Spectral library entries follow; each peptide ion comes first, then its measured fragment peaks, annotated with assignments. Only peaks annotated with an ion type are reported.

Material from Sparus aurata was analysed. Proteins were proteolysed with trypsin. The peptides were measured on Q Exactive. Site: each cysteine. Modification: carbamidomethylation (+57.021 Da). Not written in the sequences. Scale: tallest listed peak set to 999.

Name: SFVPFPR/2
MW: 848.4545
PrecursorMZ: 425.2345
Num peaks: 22
60.045 48 a1
70.065 381 imm(P)
72.081 623 imm(V)
112.086 32 imm(R-NH3)
120.080 470 imm(F)
158.091 62 y1-NH3
169.133 22 int. VP-CO
175.118 140 y1
197.127 27 int. VP
207.112 999 a2
217.132 68 int. PF-CO
235.106 660 b2
245.127 60 int. PF
255.143 204 y2-NH3
258.648 202 y4²⁺
272.170 167 y2
334.173 18 b3
402.210 17 y3-NH3
419.237 66 y3
499.261 21 y4-NH3
516.290 913 y4
615.357 139 y5
Assignment confidence: almost certain

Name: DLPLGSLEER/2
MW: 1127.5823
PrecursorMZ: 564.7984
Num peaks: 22
84.045 104 imm(E-H2O)
86.097 458 imm(L/I)
88.040 45 a1
102.055 130 imm(E)
158.092 30 y1-NH3
171.112 34 int. LG
175.118 153 y1
183.149 701 int. LP-CO
201.123 687 a2
211.143 280 int. LP
229.117 127 b2
268.164 65 int. PLG
304.160 145 y2
326.170 82 b3
433.202 41 y3
441.736 31 y8-H2O²⁺
450.741 565 y8²⁺
546.286 59 y4
633.318 107 y5
690.339 999 y6
803.422 423 y7
900.475 354 y8
Assignment confidence: almost certain

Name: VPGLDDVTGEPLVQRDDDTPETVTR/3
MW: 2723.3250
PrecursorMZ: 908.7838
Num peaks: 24
197.127 123 b2
254.148 130 b3
268.165 170 int. PGL
339.238 137 a4
367.232 81 b4
383.191 267 int. PGLD
427.216 275 int. PETV
476.281 82 y4
482.259 87 b5
498.218 290 int. PGLDD
579.274 77 b6-H2O
597.287 134 b6
803.422 462 y7
871.435 401 y15²⁺
875.755 999 y24³⁺
918.449 139 y8
935.956 107 y16²⁺
964.468 397 y17²⁺
1014.990 740 y18²⁺
1064.525 333 y19²⁺
1122.036 287 y20²⁺
1179.550 412 y21²⁺
1236.089 105 y22²⁺
1264.605 431 y23²⁺
Assignment confidence: almost certain

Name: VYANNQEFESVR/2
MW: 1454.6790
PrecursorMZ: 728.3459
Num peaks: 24
101.071 107 imm(Q)
102.055 134 imm(E)
120.080 138 imm(F)
136.075 999 imm(Y)
169.097 65 int. SV-H2O
175.118 373 y1
186.086 164 int. AN
187.107 65 int. SV
207.112 70 int. YA-CO
217.081 64 int. ES
235.106 85 int. YA
235.143 706 a2
263.138 394 b2
361.217 163 y3
490.259 136 y4
637.327 311 y5
748.363 66 y6-H2O
766.370 321 y6
877.395 58 y7-NH3
894.427 207 y7
1008.467 235 y8
1122.511 318 y9
1176.518 125 y10-NH3
1193.548 501 y10
Assignment confidence: almost certain